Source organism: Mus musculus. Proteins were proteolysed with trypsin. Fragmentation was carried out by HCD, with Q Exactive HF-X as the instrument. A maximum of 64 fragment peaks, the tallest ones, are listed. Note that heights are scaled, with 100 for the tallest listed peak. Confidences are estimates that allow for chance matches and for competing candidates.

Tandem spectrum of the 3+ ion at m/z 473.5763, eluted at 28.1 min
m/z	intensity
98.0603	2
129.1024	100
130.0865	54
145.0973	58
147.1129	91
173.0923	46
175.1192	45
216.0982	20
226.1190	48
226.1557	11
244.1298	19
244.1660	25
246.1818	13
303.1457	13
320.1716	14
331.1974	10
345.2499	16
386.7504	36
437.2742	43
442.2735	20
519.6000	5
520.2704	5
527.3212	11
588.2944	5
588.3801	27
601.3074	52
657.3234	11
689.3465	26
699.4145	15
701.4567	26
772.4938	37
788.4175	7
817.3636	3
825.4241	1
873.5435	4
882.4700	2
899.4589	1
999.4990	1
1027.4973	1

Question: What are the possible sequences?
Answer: QSSVTQVTEQSPK (near certain, 99%)

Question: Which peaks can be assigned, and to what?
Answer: 147.1129 = y_1, 244.1660 = y_2, 331.1974 = y_3, 588.2944 = y_5, 689.3465 = y_6, 788.4175 = y_7, 216.0982 = b_2, 129.1024 = y_1-H2O, 130.0865 = y_1-NH3, 226.1557 = y_2-H2O

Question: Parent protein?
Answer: Zinc finger protein 638 (Znf638, Q61464), residues 118 to 130 (not unique: other genes encoding it, 1).

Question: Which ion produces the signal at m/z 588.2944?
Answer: m/z: 588.2944 | Ion: y_5 | Description: the last 5 residues (EQSPK), charge 1+